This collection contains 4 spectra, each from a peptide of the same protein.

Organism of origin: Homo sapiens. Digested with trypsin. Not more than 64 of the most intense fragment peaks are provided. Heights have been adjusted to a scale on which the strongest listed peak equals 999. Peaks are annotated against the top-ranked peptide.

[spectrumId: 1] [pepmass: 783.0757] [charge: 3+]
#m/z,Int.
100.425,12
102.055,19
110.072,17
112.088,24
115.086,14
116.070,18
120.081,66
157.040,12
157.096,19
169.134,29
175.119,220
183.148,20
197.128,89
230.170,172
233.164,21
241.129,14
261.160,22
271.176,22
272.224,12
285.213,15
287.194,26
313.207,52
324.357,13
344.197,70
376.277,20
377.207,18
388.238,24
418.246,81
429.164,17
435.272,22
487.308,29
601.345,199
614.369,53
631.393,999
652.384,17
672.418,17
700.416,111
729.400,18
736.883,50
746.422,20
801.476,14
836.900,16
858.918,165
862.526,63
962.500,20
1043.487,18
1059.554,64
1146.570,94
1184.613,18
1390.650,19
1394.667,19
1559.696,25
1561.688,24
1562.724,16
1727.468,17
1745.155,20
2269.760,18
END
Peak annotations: imm(E) 102.055 | imm(R-NH3) 112.088 | imm(F) 120.081 | internal-PV-CO 169.134 | y1 175.119 | internal-PV 197.128 | whole tag 230.170 | internal-FL-CO 233.164 | internal-FL 261.160 | y2-NH3 271.176 | b1 287.194 | internal-PVF 344.197 | b2 388.238 | y3-NH3 418.246 | internal-EDSP 429.164 | y3 435.272 | b3 487.308 | b4 601.345 | y5-NH3 614.369 | y5 631.393 | b5 700.416 | y6-NH3 729.400 | b12^2 736.883 | y6 746.422 | b6 801.476 | b14^2 858.918 | y8 962.500 | y9 1059.554 | y10 1146.570 | b9-NH3 1184.613 | y12 1390.650
Best match: [+229.1629]-GTVNVTREDSPSEDPVFLR
Confidence: 99%

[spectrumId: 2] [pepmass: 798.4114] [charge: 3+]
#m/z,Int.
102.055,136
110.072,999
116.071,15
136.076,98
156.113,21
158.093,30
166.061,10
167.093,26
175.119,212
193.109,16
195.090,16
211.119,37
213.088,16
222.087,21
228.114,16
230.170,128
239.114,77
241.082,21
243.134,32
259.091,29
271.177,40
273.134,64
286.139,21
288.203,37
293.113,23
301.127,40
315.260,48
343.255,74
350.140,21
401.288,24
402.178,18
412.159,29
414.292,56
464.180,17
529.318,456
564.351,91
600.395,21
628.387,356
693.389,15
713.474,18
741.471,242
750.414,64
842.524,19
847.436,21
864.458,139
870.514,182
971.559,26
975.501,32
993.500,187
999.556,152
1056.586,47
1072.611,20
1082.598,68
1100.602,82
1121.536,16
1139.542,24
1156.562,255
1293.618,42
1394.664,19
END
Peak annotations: imm(E) 102.055 | imm(H) 110.072 | imm(Y) 136.076 | y1-NH3 158.093 | y1 175.119 | internal-TH-CO 211.119 | whole tag 230.170 | internal-TH 239.114 | internal-EE-H2O 241.082 | internal-LE 243.134 | internal-EE 259.091 | y2-NH3 271.177 | internal-HY-CO 273.134 | internal-ADV 286.139 | y2 288.203 | internal-YE 293.113 | internal-HY 301.127 | a1 315.260 | b1 343.255 | y3 401.288 | internal-THY 402.178 | b2 414.292 | internal-YENG 464.180 | b3 529.318 | y4 564.351 | a4 600.395 | b4 628.387 | y5 693.389 | a5 713.474 | b5 741.471 | y6 750.414 | a6 842.524 | y7-NH3 847.436 | y7 864.458 | b6 870.514 | a7 971.559 | y8 993.500 | b7 999.556 | a8 1072.611 | b8-H2O 1082.598 | b8 1100.602 | y9-NH3 1139.542 | y9 1156.562 | y10 1293.618 | y11 1394.664
Best match: [+229.1629]-LADVLEETHYENGEYIIR
Confidence: 99%

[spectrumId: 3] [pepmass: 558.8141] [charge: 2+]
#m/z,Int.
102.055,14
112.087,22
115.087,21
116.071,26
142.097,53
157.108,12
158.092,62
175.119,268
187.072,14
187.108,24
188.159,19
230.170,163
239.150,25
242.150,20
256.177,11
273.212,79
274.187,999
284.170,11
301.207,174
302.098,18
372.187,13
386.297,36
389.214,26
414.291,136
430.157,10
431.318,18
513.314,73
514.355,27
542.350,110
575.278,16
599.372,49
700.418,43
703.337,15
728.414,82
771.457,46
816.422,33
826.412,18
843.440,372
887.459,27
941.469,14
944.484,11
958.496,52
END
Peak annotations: imm(E) 102.055 | imm(R-NH3) 112.087 | y1-H2O 157.108 | y1-NH3 158.092 | y1 175.119 | internal-GE 187.072 | whole tag 230.170 | internal-LQ 242.150 | y2-H2O 256.177 | a1 273.212 | y2 274.187 | b1 301.207 | internal-GED 302.098 | y3-NH3 372.187 | a2 386.297 | y3 389.214 | b2 414.291 | internal-QGED 430.157 | a3 514.355 | b3 542.350 | y5 575.278 | b4 599.372 | a5 700.418 | y6 703.337 | b5 728.414 | y7 816.422 | b6-NH3 826.412 | b6 843.440
Best match: [+229.1629]-ALQGEDVR
Confidence: 99%

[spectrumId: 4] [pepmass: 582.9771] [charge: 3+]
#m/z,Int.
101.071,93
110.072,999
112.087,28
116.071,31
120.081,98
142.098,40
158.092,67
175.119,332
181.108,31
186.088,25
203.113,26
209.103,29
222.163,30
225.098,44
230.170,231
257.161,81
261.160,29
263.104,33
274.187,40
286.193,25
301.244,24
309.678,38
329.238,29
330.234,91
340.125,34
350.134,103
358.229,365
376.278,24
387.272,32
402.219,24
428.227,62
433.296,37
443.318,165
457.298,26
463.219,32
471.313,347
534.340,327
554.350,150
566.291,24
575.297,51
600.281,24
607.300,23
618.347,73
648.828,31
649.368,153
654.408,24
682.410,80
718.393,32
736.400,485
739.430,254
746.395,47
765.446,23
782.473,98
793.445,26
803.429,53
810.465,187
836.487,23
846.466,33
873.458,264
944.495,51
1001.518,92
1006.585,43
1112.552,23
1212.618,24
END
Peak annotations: imm(Q) 101.071 | imm(H) 110.072 | imm(R-NH3) 112.087 | imm(F) 120.081 | y1-NH3 158.092 | y1 175.119 | internal-AH-CO 181.108 | internal-QG 186.088 | internal-AH 209.103 | internal-HS 225.098 | whole tag 230.170 | y2-NH3 257.161 | internal-FI 261.160 | internal-DF 263.104 | y2 274.187 | a1 330.234 | internal-HSD 340.125 | internal-SDF 350.134 | b1 358.229 | y3 387.272 | y7-H2O^2 428.227 | a2 443.318 | internal-SDFI 463.219 | b2 471.313 | y4 534.340 | b3-CH4SO 554.350 | b9^2 607.300 | b3 618.347 | y5 649.368 | b4-CH4SO 682.410 | y6-H2O 718.393 | y6 736.400 | b5-CH4SO 739.430 | b5 803.429 | b6-CH4SO 810.465 | y7 873.458 | y8 944.495 | y9 1001.518 | y10-NH3 1112.552 | y11-CH4SO 1212.618
Best match: [+229.1629]-QIM[+15.9949]QGAHSDFIVR
Confidence: 99%

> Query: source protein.
cGMP-dependent protein kinase 1 (PRKG1, Q13976).

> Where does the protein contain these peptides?
LADVLEETHYENGEYIIR (233-250), GTVNVTREDSPSEDPVFLR (264-282), ALQGEDVR (294-301), QIMQGAHSDFIVR (411-423).

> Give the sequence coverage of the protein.
Of the 671 residues in the protein, the peptides cover 58, or 9%.